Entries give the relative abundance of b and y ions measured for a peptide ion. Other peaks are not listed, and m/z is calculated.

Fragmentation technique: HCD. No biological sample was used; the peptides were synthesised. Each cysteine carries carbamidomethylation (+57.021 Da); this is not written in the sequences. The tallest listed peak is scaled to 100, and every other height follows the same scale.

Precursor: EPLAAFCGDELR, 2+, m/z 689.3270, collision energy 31
896.3931 <100> y7
175.1190 <94> y1
967.4302 <81> y8
749.3246 <66> y6
1038.4673 <44> y9
417.2456 <22> y3
411.2238 <19> b4
288.2030 <15> y2
340.1867 <13> b3
1151.5514 <13> y10
532.2725 <8> y4
227.1026 <8> b2
375.1660 <6> y6²⁺
448.7002 <6> y7²⁺
624.8057 <5> y11²⁺
482.2609 <5> b5
629.3293 <4> b6
1248.6041 <1> y11

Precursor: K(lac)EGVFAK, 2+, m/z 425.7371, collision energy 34
147.1128 <100> y1
521.3082 <85> y5
218.1499 <81> y2
365.2183 <75> y3
650.3508 <57> y6
387.1874 <38> b3
330.1660 <31> b2
486.2558 <15> b4
464.2867 <8> y4

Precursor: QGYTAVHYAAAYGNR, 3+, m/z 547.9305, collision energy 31
722.3580 <100> y7
885.4213 <82> y8
651.3209 <68> y6
511.7438 <62> y9²⁺
509.2467 <55> y4
580.2838 <43> y5
647.3204 <41> y12²⁺
346.1833 <41> y3
175.1190 <35> y1
443.2143 <20> y8²⁺
596.7965 <17> y11²⁺
1022.4802 <15> y9
186.0873 <14> b2
757.3628 <11> b7
379.1850 <8> b7²⁺
561.2780 <5> y10²⁺
1121.5487 <5> y10
255.1270 <5> y4²⁺
349.1506 <4> b3
326.1641 <4> y6²⁺
290.6455 <2> y5²⁺
521.2354 <2> b5
496.2352 <2> b9²⁺
734.3362 <1> b14²⁺
460.7167 <1> b8²⁺
1293.6334 <1> y12
1192.5858 <1> y11

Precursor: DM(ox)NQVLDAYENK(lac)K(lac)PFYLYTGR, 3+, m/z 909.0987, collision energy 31
1016.5200 <100> y8
1216.6361 <17> y9
604.2396 <12> b5
496.2514 <12> y4
772.3988 <11> y6
505.1711 <11> b4
333.1881 <10> y3
263.0696 <10> b2
609.3355 <9> y5
508.7636 <8> y8²⁺
377.1125 <7> b3
717.3236 <7> b6
903.3876 <5> b8
919.4672 <4> y7
608.8217 <4> y9²⁺
1416.7522 <3> y10
832.3505 <3> b7
305.1714 <3> y5²⁺
232.1404 <2> y2
1066.4509 <2> b9
175.1190 <2> y1
1509.6526 <2> b12
947.4727 <1> y14²⁺
1195.4935 <1> b10
1530.7950 <1> y11
1309.5365 <1> b11
708.8797 <1> y10²⁺
1709.7687 <1> b13
1115.5222 <1> b17²⁺

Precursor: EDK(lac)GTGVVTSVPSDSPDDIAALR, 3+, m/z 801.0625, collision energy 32
1256.6117 <100> y12
628.8095 <53> y12²⁺
759.3519 <35> b7
870.4680 <24> y8
957.5000 <19> y9
430.2773 <12> y4
1159.5590 <12> y11
543.3613 <12> y5
175.1190 <10> y1
858.4203 <9> b8
1072.5270 <9> y10
658.3882 <9> y6
429.7138 <8> b8²⁺
660.2835 <6> b6
435.7376 <6> y8²⁺
959.4680 <5> b9
380.1796 <5> b7²⁺
445.1929 <4> b3
359.2401 <3> y3
773.4152 <3> y7
678.3437 <3> y13²⁺
480.2376 <3> b9²⁺
603.2620 <2> b5
1046.5000 <2> b10
288.2030 <2> y2
479.2536 <2> y9²⁺
502.2144 <2> b4
1355.6802 <1> y13
722.8438 <1> b14²⁺
665.3303 <1> b13²⁺
245.0768 <1> b2
1145.5685 <1> b11
872.3996 <1> b17²⁺
1057.4922 <1> b21²⁺
1242.6212 <1> b12
1442.7122 <1> y14
766.3597 <1> b15²⁺
580.2831 <1> y11²⁺
1079.0553 <1> y21²⁺
536.7671 <1> y10²⁺
523.7537 <1> b10²⁺
1114.0343 <1> b22²⁺

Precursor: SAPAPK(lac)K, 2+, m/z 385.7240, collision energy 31
306.6894 <100> y5²⁺
444.2816 <79> y3
612.3715 <38> y5
159.0764 <24> b2
515.3188 <21> y4
347.2289 <7> y2
147.1128 <4> y1
256.1292 <2> b3
342.2080 <1> y6²⁺
258.1630 <1> y4²⁺
327.1663 <1> b4
683.4086 <1> y6
624.3351 <1> b6